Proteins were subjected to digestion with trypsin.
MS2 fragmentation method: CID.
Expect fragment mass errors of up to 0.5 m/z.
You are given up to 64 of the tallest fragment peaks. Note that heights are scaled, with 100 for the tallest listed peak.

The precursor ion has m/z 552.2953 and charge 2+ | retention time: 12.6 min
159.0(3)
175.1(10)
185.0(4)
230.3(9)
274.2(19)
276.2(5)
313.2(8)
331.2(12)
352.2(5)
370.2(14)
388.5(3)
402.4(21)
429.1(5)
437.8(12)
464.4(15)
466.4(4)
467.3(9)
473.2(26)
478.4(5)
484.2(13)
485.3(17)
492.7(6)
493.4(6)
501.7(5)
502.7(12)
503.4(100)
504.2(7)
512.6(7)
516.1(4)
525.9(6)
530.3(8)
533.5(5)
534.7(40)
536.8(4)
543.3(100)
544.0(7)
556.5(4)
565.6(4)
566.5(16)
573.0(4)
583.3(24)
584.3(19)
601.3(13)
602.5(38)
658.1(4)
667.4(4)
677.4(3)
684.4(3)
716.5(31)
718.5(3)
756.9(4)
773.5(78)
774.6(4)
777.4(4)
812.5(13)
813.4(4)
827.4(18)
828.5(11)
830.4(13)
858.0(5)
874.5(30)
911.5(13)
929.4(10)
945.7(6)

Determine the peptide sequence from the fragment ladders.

The precursor has m/z 552.2953 and charge 2+, which gives a neutral mass of 1102.576 Da.

Series: y; read from: C-terminus; start: water plus a proton (19.018):
y1 175.1: +156.1 = R
y2 274.2: +99.1 = V
y3 402.4: +128.2 = K/Q
y4 503.4: +101.0 = T
y5 602.5: +99.1 = V
y6 716.5: +114.0 = N
y7 773.5: +57.0 = G
y8 874.5: +101.0 = T
y9 945.7: +71.2 = A
How far from the last y ion to MH+? 157.9 = a gap that fits A + S, or G + T (order open)

b series, read from the N-terminus, starting from a proton (1.007):
b(n) 230.3: +229.3 = a gap that fits D + N, or K/Q + T (order open)
b(n) 331.2: +100.9 = T
b(n) 601.3: +270.1 = a gap that fits N + R (order open)
b(n) 830.4: +229.1 = a gap that fits D + N, or K/Q + T (order open)
Gap between the last b ion and the whole peptide (MH+, less water): 255.2 = a gap that fits R + V (order open)

These steps get as far as <157.9>ATGNVT(K/Q)VR, leaving the gaps open.

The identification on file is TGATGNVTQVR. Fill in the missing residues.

TG weighs 158.069, for the gap of 157.9.
Calculated mass 1102.573 Da; observed 1102.576 Da.

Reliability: confident, 99%
Interpreted peaks: 175.1 y1, 230.3 b3, 274.2 y2, 313.2 b4-H2O, 331.2 b4, 370.2 b5-H2O, 402.4 y3, 437.8 y8++, 464.4 y9-H2O++, 473.2 y9++, 485.3 b6-NH3, 503.4 y4, 504.2 y4 13C, 543.3 precursor-H2O++, 583.3 b7-H2O, 601.3 b7, 602.5 y5, 684.4 b8-H2O, 716.5 y6, 773.5 y7, 774.6 y7 13C, 812.5 b9-H2O, 830.4 b9, 874.5 y8, 911.5 b10-H2O, 945.7 y9